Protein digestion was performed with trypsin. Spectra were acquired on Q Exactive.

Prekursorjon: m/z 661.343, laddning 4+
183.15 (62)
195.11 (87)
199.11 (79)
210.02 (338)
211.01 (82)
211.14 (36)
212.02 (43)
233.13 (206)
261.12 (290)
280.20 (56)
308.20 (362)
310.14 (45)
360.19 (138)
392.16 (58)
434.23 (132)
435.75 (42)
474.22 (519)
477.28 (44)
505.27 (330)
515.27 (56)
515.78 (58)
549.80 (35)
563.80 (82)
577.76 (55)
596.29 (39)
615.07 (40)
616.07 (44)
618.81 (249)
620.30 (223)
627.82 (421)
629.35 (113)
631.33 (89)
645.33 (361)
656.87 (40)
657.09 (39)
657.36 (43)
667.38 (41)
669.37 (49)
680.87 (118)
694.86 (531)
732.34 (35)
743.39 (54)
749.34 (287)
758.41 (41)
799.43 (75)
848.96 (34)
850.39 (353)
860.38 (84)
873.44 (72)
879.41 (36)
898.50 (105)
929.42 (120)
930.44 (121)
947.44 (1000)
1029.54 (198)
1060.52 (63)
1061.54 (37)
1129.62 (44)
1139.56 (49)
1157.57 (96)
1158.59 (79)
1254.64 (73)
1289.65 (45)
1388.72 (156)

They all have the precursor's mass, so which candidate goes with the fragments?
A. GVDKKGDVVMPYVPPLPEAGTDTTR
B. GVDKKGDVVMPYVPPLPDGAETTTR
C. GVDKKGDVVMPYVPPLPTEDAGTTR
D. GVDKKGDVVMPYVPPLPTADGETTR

Choice C, GVDKKGDVVMPYVPPLPTEDAGTTR. The number of matched b and y ions is 17 for A, 17 for B, 21 for C and 18 for D.

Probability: 99%
Assigned peaks:
| m/z | ion |
|---|---|
| 947.44 | y9 |
| 694.86 | b13^2 |
| 474.22 | y9^2 |
| 627.82 | y12^2 |
| 308.20 | internal-PPL |
| 645.33 | b12^2 |
| 850.39 | y8 |
| 505.27 | y5 |
| 261.12 | internal-PY |
| 749.34 | y7 |
| 618.81 | y12-H2O^2 |
| 620.30 | y6 |
| 233.13 | internal-PY-CO |
| 1029.54 | b10 |
| 1388.72 | b13 |
| 360.19 | y3-NH3 |
| 434.23 | y4 |
| 930.44 | y9-H2O M+1 |
| 929.42 | y9-H2O |
| 898.50 | b9 |
| 1157.57 | y11 |
| 195.11 | internal-PP |
| 563.80 | b11^2 |
| 199.11 | internal-PT |
| 799.43 | b8 |
| 1254.64 | y12 |
| 1060.52 | y10 |
| 183.15 | internal-PL-CO |
| 515.78 | b10^2 M+1 |
| 392.16 | internal-MPY |
| 515.27 | b10^2 |
| 743.39 | b14^2 |
| 1139.56 | y11-H2O |
| 1289.65 | b12 |
| 667.38 | internal-PYVPPL |
| 657.09 | parent-NH3^4 |
| 211.14 | internal-PL |